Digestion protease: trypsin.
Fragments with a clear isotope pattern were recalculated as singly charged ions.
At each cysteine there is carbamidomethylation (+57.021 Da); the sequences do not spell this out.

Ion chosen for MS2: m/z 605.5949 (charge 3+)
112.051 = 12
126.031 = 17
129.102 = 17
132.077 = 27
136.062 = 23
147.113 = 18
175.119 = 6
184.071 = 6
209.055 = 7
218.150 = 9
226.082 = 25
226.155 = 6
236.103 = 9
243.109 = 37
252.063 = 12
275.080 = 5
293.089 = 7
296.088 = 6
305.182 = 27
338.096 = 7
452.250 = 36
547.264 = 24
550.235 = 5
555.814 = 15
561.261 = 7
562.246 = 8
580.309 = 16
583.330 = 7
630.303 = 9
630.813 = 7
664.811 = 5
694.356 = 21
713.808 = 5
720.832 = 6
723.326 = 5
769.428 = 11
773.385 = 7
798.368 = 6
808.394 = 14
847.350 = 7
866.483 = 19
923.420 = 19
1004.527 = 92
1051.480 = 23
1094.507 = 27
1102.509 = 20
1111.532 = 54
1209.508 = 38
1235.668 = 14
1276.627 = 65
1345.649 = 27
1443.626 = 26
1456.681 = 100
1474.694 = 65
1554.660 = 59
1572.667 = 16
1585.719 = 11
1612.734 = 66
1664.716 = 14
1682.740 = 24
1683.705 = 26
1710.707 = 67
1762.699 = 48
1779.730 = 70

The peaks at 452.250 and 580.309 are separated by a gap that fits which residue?
Here the gap is 128.059, a match for glutamine (Q) with its residue mass of 128.059.

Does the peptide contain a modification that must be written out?
Yes. To be listed: phosphorylation on S4.

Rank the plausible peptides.
NQES(ph)PKQDNNQFSAK (confidence 0.99)

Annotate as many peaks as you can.
y1-H2O = 129.10 | y1 = 147.11 | y2 = 218.15 | b2-NH3 = 226.08 | b2 = 243.11 | y3 = 305.18 | y4 = 452.25 | y5 = 580.31 | y11-NH3(2+) = 630.30 | y6 = 694.36 | y12-NH3(2+) = 713.81 | y7 = 808.39 | y8 = 923.42 | y9 = 1051.48 | y11 = 1276.63 | y12-H3PO4 = 1345.65 | y12 = 1443.63 | y13-H3PO4 = 1474.69 | y13-H2O = 1554.66 | y13 = 1572.67 | y14-NH3 = 1683.71

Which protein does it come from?
Ion transport domain-containing protein (A0A913WT18), residues 18 to 32.

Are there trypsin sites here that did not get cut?
1: after K6.

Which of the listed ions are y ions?
y1, y2, y3, y4, y5, y6, y7, y8, y9, y11, y12 and y13.